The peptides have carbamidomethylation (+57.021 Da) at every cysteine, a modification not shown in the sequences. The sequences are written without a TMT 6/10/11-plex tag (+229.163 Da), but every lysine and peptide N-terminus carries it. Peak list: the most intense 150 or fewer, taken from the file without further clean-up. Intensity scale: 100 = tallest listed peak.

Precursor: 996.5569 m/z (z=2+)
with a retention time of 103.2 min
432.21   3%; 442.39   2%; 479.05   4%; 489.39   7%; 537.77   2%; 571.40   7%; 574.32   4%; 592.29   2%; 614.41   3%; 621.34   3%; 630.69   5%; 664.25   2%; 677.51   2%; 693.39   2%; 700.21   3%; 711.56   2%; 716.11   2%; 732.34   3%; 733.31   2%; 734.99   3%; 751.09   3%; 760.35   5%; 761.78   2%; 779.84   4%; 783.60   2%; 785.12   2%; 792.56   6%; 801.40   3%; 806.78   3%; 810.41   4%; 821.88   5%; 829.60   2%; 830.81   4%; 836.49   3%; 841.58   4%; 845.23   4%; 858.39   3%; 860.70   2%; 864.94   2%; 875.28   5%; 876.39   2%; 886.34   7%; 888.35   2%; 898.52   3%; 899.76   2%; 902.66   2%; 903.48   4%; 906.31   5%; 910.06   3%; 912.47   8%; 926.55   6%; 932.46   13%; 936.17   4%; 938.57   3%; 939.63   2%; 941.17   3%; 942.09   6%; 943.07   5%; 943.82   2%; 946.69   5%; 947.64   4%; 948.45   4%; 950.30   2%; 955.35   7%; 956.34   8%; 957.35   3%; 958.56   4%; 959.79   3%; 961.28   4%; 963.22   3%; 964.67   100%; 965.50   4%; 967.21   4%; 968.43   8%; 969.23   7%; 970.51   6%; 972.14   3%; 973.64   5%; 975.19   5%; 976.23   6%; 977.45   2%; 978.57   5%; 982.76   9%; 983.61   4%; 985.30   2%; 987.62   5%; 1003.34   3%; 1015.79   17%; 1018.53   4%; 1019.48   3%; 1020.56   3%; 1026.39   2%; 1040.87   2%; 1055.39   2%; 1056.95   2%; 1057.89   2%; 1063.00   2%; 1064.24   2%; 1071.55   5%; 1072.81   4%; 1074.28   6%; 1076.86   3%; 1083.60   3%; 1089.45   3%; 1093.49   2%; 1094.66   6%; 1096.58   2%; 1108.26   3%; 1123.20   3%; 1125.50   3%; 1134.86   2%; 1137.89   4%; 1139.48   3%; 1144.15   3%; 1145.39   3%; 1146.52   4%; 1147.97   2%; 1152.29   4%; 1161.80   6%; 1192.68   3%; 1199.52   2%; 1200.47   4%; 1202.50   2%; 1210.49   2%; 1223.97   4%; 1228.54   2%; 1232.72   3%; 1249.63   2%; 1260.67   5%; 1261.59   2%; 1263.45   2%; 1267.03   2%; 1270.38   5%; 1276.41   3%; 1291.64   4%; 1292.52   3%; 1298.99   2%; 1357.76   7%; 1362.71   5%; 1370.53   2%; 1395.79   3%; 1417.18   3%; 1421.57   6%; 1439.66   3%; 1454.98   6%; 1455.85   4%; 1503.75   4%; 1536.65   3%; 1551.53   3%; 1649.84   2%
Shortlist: {"IIDETM[Oxidation]AQLQDLK": "90%"}
PTMs: oxidation on M6; Calculated monoisotopic mass: 1991.1015 Da; Error: -1.1 ppm; Intensity explained: 6%; Backbone bonds with an ion: 7 of 12; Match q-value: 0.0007; Taxon: Homo sapiens; Observed mass: 1991.099 Da; Order not shown by the fragments: I2-D3, E4-T5, Q8-L9, Q10-D11, L12-K13
Assignments:
mz,ion
489.39,y2
571.40,b3
783.60,b5-18
801.40,b5
948.45,b6
973.64,y6
1260.67,b9
1261.59,b9 iso1
1503.75,b11
1649.84,y12

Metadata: The sample analysed here came from Homo sapiens. Experimental condition: fraction: 2. enzyme=trypsin. Peptides were fragmented with CID and the spectra were recorded on Orbitrap Fusion Lumos. The fragment scans are low resolution (about ±0.5 m/z).